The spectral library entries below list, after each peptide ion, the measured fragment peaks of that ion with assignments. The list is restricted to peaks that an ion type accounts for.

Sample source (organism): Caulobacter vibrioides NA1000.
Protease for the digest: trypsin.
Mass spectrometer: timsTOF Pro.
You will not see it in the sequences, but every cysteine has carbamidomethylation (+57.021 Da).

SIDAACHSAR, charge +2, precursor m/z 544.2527
picco 887.380 int. 100 <y8>
picco 772.353 int. 47 <y7>
picco 701.315 int. 45 <y6>
picco 1087.497 int. 42 <p>
picco 630.277 int. 38 <y5>
picco 470.246 int. 22 <y4>
picco 316.150 int. 15 <b3>
picco 333.187 int. 9 <y3>
picco 869.359 int. 9 <y8-H2O>
picco 1000.466 int. 6 <y9>
picco 535.246 int. 3 <p-H2O++>
picco 315.642 int. 3 <y5++>
picco 453.221 int. 3 <y4-NH3>
picco 755.320 int. 3 <b7>
picco 458.219 int. 2 <b5>
picco 298.098 int. 2 <int(CH)>
picco 246.155 int. 2 <y2>
picco 440.216 int. 1 <b5-H2O>
picco 300.156 int. 1 <int(IDA)>
picco 618.255 int. 1 <b6>
picco 913.379 int. 1 <b9>
Chance of being right: 99%

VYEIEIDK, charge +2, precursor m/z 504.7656
picco 746.392 int. 100 <y6>
picco 617.345 int. 55 <y5>
picco 909.457 int. 36 <y7>
picco 372.178 int. 30 <int(EIE)>
picco 263.136 int. 20 <b2>
picco 486.258 int. 19 <y4-H2O>
picco 535.236 int. 17 <int(YEIE)>
picco 728.382 int. 16 <y6-H2O>
picco 487.252 int. 8 <b4-H2O>
picco 392.174 int. 8 <b3>
picco 495.762 int. 7 <p-H2O++>
picco 262.140 int. 7 <y2>
Chance of being right: 99%

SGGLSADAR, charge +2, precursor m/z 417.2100
picco 519.251 int. 100 <y5>
picco 689.364 int. 33 <y7>
picco 246.156 int. 16 <y2>
picco 632.336 int. 12 <y6>
picco 432.221 int. 11 <y4>
picco 746.375 int. 8 <y8>
picco 307.667 int. 6 <y6-H2O++>
picco 502.222 int. 5 <y5-NH3>
picco 361.185 int. 4 <y3>
picco 258.143 int. 4 <int(GLS)>
picco 501.243 int. 3 <y5-H2O>
Chance of being right: 99%

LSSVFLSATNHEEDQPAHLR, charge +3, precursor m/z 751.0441
picco 1864.897 int. 100 <y16>
picco 2050.999 int. 53 <y18>
picco 1717.828 int. 50 <y15>
picco 1604.744 int. 47 <y14>
picco 2138.029 int. 32 <y19>
picco 1963.963 int. 23 <y17>
picco 593.349 int. 20 <y5>
picco 1517.712 int. 18 <y13>
picco 721.412 int. 16 <y6>
picco 1699.810 int. 14 <y15-H2O>
picco 1846.884 int. 14 <y16-H2O>
picco 270.144 int. 13 <b3-H2O>
picco 1446.670 int. 12 <y12>
picco 359.229 int. 12 <a4>
picco 369.213 int. 11 <b4-H2O>
picco 1586.724 int. 11 <y14-H2O>
picco 2251.119 int. 9 <p>
picco 1231.587 int. 8 <y10>
picco 2120.020 int. 8 <y19-H2O>
picco 421.209 int. 7 <int(SSVF)>
picco 516.281 int. 7 <b5-H2O>
picco 850.410 int. 6 <y15-H2O++>
picco 534.292 int. 6 <b5>
picco 387.223 int. 6 <b4>
picco 1095.525 int. 5 <y9 isotope>
picco 1094.524 int. 4 <y9>
picco 836.445 int. 4 <y7>
picco 629.369 int. 4 <b6-H2O>
picco 506.298 int. 4 <a5>
picco 334.176 int. 3 <int(SVF)>
picco 425.263 int. 3 <y3>
picco 1429.658 int. 3 <y12-NH3>
picco 713.348 int. 3 <y19+++>
picco 1345.629 int. 3 <y11>
picco 673.313 int. 3 <y11++>
Chance of being right: 99%